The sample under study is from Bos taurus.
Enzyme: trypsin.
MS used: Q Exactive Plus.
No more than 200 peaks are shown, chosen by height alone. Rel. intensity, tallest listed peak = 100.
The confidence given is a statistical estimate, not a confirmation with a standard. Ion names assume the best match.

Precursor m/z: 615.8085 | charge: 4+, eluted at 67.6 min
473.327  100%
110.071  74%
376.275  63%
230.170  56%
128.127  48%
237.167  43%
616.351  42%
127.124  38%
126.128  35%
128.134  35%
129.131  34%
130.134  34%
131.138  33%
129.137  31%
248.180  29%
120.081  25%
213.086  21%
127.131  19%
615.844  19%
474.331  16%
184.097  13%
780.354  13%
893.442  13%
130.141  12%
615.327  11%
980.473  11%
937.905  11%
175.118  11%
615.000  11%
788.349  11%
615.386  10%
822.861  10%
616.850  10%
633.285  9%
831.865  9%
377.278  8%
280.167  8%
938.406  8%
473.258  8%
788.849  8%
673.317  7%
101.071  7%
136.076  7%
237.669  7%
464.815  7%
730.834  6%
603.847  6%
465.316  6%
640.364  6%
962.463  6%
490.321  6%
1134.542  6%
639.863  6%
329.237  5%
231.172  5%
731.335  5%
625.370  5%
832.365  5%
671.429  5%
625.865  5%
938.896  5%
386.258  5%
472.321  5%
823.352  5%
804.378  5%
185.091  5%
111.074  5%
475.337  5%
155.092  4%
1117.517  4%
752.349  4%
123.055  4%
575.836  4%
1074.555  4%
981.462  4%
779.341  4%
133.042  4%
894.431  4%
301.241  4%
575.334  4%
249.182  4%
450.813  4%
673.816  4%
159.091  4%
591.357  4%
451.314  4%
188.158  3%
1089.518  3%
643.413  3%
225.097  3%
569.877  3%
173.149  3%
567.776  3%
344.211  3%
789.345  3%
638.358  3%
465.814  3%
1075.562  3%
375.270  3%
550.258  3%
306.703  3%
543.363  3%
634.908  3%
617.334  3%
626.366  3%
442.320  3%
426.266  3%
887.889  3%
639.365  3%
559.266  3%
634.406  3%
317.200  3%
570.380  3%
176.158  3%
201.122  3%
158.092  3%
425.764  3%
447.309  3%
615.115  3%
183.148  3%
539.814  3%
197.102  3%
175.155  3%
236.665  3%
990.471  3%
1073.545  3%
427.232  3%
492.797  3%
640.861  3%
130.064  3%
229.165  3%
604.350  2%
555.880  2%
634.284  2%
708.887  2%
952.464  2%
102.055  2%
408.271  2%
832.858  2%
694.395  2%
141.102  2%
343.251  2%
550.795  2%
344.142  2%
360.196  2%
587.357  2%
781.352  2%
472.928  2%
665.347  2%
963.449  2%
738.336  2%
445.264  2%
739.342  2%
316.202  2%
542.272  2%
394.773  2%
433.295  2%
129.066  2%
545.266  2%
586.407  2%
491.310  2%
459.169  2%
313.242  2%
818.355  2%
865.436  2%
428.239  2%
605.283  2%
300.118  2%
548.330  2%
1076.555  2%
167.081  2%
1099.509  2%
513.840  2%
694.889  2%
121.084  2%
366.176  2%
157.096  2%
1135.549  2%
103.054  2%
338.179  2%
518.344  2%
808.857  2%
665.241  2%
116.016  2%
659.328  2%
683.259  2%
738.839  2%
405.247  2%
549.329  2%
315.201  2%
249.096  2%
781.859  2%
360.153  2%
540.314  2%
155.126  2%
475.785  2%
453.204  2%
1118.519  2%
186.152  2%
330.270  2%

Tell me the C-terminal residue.
Lysine, written K.

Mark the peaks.
376.275  y1+ +K[TMT6plex]
473.327  y2+ +P
237.167  y2++
586.407  y3+ +L
344.211  b1+ +[TMT6plex]-N
473.258  b2+ +E
633.285  b3+ +C[Carbamidomethyl]
780.354  b4+ +F
893.442  b5+ +L
980.473  b6+ +S
1117.517  b7+ +H
559.266  b7++
673.317  b8++ +K[Succinyl]
730.834  b9++ +D
788.349  b10++ +D
831.865  b11++ +S
937.905  b13++ +PD
962.463  b6-H2O+
963.449  b6-NH3+
1099.509  b7-H2O+
550.258  b7-H2O++
779.341  b10-H2O++
822.861  b11-H2O++
823.352  b11-NH3++
445.264  a2+
865.436  a5+
157.096  internal SP-CO
167.081  internal SP-H2O
185.091  internal SP
197.102  internal SH-CO
201.122  internal LS
213.086  internal PD
225.097  internal SH
300.118  internal DSP
338.179  internal LSH
344.142  internal K[Succinyl]D
366.176  internal HK[Succinyl]
459.169  internal K[Succinyl]DD
102.055  Imm-E
110.071  Imm-H
120.081  Imm-F
133.042  Imm-C(cam)
230.170  whole tag
126.128  reporter ion
127.124  reporter ion
127.131  reporter ion
128.127  reporter ion
128.134  reporter ion
129.131  reporter ion
129.137  reporter ion
130.134  reporter ion
130.141  reporter ion
131.138  reporter ion
111.074  Imm-H iso1
121.084  Imm-F iso1
231.172  whole tag iso1
237.669  y2++ iso1
377.278  y1+ iso1
474.331  y2+ iso1
475.337  y2+ iso2
634.284  b3+ iso1
673.816  b8++ iso1
731.335  b9++ iso1
781.352  b4+ iso1
788.849  b10++ iso1
789.345  b10++ iso2
832.365  b11++ iso1
938.406  b13++ iso1
1118.519  b7+ iso1

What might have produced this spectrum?
[TMT6plex]-NEC[Carbamidomethyl]FLSHK[Succinyl]DDSPDLPK[TMT6plex], probability 0.90